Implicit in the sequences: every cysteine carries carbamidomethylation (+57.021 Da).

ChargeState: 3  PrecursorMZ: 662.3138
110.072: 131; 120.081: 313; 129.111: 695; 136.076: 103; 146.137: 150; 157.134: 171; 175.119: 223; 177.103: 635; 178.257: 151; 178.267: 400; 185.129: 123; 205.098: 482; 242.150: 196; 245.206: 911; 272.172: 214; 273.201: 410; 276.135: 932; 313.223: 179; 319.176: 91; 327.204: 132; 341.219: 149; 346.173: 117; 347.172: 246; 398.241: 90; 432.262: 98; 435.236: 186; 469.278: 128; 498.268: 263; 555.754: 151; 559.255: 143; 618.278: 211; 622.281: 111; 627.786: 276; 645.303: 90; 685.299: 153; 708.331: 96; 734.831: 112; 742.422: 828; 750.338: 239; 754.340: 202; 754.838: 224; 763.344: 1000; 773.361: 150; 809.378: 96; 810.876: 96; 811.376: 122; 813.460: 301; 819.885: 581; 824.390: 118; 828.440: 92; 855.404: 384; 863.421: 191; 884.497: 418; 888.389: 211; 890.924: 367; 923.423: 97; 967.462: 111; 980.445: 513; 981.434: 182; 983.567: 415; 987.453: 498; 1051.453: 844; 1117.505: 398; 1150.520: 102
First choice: GFAALGVDHHGNTGSEPYR
Est. probability: 0.99
Modifications: none | Elemental formula: C86H125N27O28 | Monoisotopic mass: 1983.9187 Da | Precursor mass error: +0.4 ppm | Explained intensity: 45% | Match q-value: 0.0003 | Source protein: Hypothetical conserved protein (RHE_CH01649, Q2K9N8) | Protein positions: 94-112 | Observed mass: 1983.920 Da
Assignments:
110.072: 131 "H immonium"; 120.081: 313 "F immonium"; 129.111: 695 "unknown"; 136.076: 103 "Y immonium"; 146.137: 150 "unknown"; 157.134: 171 "unknown"; 175.119: 223 "y1"; 177.103: 635 "a2"; 178.257: 151 "unknown"; 178.267: 400 "unknown"; 185.129: 123 "unknown"; 205.098: 482 "b2"; 242.150: 196 "unknown"; 245.206: 911 "unknown"; 272.172: 214 "unknown"; 273.201: 410 "unknown"; 276.135: 932 "b3"; 313.223: 179 "unknown"; 319.176: 91 "a4"; 327.204: 132 "unknown"; 341.219: 149 "unknown"; 346.173: 117 "unknown"; 347.172: 246 "b4"; 398.241: 90 "unknown"; 432.262: 98 "unknown"; 435.236: 186 "y3"; 469.278: 128 "unknown"; 498.268: 263 "unknown"; 555.754: 151 "unknown"; 559.255: 143 "y10^2"; 618.278: 211 "unknown"; 622.281: 111 "unknown"; 627.786: 276 "y11^2"; 645.303: 90 "unknown"; 685.299: 153 "y12^2"; 708.331: 96 "y6"; 734.831: 112 "y13^2"; 742.422: 828 "unknown"; 750.338: 239 "unknown"; 754.340: 202 "y14-18^2"; 754.838: 224 "y14-17^2"; 763.344: 1000 "y14^2"; 773.361: 150 "unknown"; 809.378: 96 "y7"; 810.876: 96 "y15-18^2"; 811.376: 122 "y15-17^2"; 813.460: 301 "unknown"; 819.885: 581 "y15^2"; 824.390: 118 "unknown"; 828.440: 92 "unknown"; 855.404: 384 "y16^2"; 863.421: 191 "unknown"; 884.497: 418 "unknown"; 888.389: 211 "unknown"; 890.924: 367 "y17^2"; 923.423: 97 "y8"; 967.462: 111 "unknown"; 980.445: 513 "y9"; 981.434: 182 "unknown"; 983.567: 415 "unknown"; 987.453: 498 "unknown"; 1051.453: 844 "unknown"; 1117.505: 398 "y10"; 1150.520: 102 "unknown"
Probably mixed in: IAGVVAAPASQLAR (2+, m/z 662.39): b2 at 185.129; b3 at 242.150; b4 at 341.219; y7 at 742.422; y8 at 813.460; y9 at 884.497; y10 at 983.567

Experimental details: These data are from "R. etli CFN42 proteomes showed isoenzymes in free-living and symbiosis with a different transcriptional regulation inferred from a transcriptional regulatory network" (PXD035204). The sample comes from Rhizobium etli CFN 42. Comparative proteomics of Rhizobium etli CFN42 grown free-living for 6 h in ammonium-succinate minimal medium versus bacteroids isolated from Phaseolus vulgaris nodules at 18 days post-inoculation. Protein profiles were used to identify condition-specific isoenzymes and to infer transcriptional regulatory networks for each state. Experimental condition: strain: CFN42; material: free-living cells; setting: free-living culture; time: 6 h growth; medium: minimal medium with ammonium chloride and succinate. Proteolytic enzyme: trypsin. For these measurements the instrument was LTQ and fragmentation was done by HCD.